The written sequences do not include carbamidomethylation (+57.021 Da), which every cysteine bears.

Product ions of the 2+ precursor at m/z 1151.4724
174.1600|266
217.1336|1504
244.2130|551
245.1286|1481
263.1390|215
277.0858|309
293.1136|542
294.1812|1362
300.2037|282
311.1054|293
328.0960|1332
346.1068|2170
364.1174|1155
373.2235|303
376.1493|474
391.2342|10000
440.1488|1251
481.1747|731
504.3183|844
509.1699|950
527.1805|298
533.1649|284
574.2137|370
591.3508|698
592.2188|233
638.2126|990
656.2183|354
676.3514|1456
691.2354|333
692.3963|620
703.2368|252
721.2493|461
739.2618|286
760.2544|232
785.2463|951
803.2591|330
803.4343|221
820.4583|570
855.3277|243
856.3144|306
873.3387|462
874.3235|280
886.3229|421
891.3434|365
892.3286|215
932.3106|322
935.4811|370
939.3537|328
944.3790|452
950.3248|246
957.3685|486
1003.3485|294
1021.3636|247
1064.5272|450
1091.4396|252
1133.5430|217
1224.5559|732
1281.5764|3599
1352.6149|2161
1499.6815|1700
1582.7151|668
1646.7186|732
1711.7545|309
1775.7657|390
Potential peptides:
* ESM[Oxidation]YEM[Oxidation]FAGCEDQTSIPFK | 0.99
PTMs: oxidation on M3 and oxidation on M6 | Chemical formula: C98H144N22O36S3 | Error: +1.2 ppm | Share of listed intensity explained: 80% | Backbone bonds with an ion: 15 of 18 | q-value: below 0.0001 | Protein's organism: Entamoeba histolytica | Precursor neutral mass: 2300.930 Da
Assigned peaks: y3 391.23, y11 1281.58, b3-18 346.11, y12 1352.61, y13 1499.68, internal-PF-28 217.13, internal-PF 245.13, y2 294.18, internal-M[Oxidation]YE 440.15, b3 364.12, b5-18 638.21, b6-18 785.25, b4-18 509.17, y4 504.32, y10 1224.56, y14 1646.72, y5 591.35, y14-64 1582.72, y6 692.40, y7 820.46, internal-YE 293.11, b8-64 957.37, y9 1064.53, b7-64 886.32, y15 1775.77, y8 935.48, b5 656.22, b6 803.26, b7-18 932.31, internal-EM[Oxidation] 277.09, y15-64 1711.75, y3-18 373.22, b4 527.18, b8-18 1003.35, internal-M[Oxidation]Y 311.11, b6-64 739.26, internal-CEDQ 533.16, b8 1021.36, b7 950.32, y7-17 803.43

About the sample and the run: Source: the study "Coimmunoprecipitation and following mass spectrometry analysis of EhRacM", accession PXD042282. The sample under study is from Entamoeba histolytica HM-1:IMSS. Recorded for this sample: strain: HM-1:IMSS; material: trophozoites; genotype: empty vector (pEhEx-HA mock); treatment: DSP crosslinking; medium: BIS medium; extract: anti-HA co-immunoprecipitation eluate. Enzymatic digestion was performed using trypsin. These spectra were measured on Orbitrap Fusion Lumos.